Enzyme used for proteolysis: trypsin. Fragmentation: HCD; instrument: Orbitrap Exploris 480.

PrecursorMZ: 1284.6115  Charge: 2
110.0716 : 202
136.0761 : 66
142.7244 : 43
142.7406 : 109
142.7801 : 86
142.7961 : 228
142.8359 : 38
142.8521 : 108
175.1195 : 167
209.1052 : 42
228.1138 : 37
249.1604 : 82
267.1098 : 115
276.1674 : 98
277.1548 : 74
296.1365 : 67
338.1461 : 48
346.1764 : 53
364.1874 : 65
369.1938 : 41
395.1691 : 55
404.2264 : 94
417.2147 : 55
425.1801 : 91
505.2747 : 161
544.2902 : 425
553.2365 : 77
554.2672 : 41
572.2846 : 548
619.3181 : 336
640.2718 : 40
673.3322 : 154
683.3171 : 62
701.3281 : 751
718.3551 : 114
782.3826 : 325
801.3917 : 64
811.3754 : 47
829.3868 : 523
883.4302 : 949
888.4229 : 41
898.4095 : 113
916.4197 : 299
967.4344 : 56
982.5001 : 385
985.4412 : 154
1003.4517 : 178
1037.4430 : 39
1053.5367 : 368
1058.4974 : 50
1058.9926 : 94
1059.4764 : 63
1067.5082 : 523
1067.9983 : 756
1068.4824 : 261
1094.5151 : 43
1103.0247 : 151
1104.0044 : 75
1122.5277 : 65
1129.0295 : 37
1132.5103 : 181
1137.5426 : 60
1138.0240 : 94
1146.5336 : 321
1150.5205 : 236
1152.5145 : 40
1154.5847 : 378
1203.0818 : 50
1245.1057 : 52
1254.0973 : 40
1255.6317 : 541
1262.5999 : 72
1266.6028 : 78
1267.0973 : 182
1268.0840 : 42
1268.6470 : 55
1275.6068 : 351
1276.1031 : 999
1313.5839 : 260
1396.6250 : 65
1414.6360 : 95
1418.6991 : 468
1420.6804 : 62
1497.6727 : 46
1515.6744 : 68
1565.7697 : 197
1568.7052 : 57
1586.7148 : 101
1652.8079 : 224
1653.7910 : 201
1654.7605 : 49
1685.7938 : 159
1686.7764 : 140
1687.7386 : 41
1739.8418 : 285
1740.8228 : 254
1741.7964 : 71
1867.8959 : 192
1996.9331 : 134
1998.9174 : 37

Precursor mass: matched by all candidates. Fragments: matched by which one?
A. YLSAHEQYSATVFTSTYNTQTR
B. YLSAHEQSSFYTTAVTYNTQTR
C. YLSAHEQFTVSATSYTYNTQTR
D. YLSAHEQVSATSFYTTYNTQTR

Answer: B

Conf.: 0.99
Ion assignments:
110.0716 H immonium
136.0761 Y immonium
175.1195 y1
209.1052 int. AH
249.1604 a2
267.1098 int. HE
276.1674 y2
277.1548 b2
296.1365 int. SAH
338.1461 int. AHE
346.1764 b3-H2O
364.1874 b3
395.1691 int. HEQ
404.2264 y3
417.2147 b4-H2O
425.1801 int. SAHE
505.2747 y4
544.2902 a5
572.2846 b5
619.3181 y5
673.3322 a6
683.3171 b6-H2O
701.3281 b6
782.3826 y6
801.3917 a7
811.3754 b7-H2O
829.3868 b7
883.4302 y7
888.4229 a8
898.4095 b8-H2O
916.4197 b8
982.5001 y8
985.4412 b9-H2O
1003.4517 b9
1053.5367 y9
1058.4974 y18-H2O++
1058.9926 y18-NH3++
1067.5082 y18++
1094.5151 y19-NH3++
1103.0247 y19++
1122.5277 a10
1132.5103 b10-H2O
1138.0240 b20-H2O++
1146.5336 y20++
1150.5205 b10
1154.5847 y10
1203.0818 y21++
1255.6317 y11
1275.6068 prec-H2O++
1276.1031 prec-NH3++
1313.5839 b11
1396.6250 b12-H2O
1414.6360 b12
1418.6991 y12
1497.6727 b13-H2O
1515.6744 b13
1565.7697 y13
1568.7052 b14-H2O
1586.7148 b14
1652.8079 y14
1685.7938 b15
1739.8418 y15
1867.8959 y16
1996.9331 y17